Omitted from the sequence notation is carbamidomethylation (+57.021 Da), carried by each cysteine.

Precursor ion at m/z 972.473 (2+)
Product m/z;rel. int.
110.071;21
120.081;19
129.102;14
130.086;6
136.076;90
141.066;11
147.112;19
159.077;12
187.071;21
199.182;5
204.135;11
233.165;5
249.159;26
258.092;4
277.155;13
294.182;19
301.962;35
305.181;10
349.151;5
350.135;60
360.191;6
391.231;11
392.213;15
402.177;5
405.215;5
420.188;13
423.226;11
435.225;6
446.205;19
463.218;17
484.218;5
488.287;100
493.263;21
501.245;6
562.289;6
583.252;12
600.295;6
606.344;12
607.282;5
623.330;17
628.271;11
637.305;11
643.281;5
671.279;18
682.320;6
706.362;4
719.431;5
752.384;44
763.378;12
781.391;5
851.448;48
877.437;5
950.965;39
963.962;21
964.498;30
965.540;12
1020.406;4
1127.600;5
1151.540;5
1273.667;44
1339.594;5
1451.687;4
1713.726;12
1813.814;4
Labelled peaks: y1 at 147.112, y2 at 204.135, y3 at 305.181, y4 at 392.213, y5 at 493.263, y6 at 606.344, y7 at 719.431, y13 at 1273.667, y15^2 at 763.378, y17^2 at 877.437, b5 at 671.279, b13 at 1451.687, y1-H2O at 129.102, y1-NH3 at 130.086, a5 at 643.281, p-NH3^2 at 963.962, imm H at 110.071, imm F at 120.081
Ranked matches:
1. (carb)-FLDDHPGGDEVILTSTGK: highly likely
Modified residues: carbamylation on the N-terminus; Formula: C84H130N22O31; Calculated monoisotopic mass: 1942.9272 Da; Share of listed intensity explained: 25%; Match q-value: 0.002; From protein: Cytochrome B5 isoform D (CYTB5-D, Q9ZWT2); Protein positions: 36-53; Precursor neutral mass: 1942.931 Da

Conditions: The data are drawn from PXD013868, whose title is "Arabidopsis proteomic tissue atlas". The sample under study is from Arabidopsis thaliana. The sample: strain: Columbia-0; genotype: wild type. The peptides come from proteins digested with trypsin. Run on Q Exactive HF, fragmented with HCD.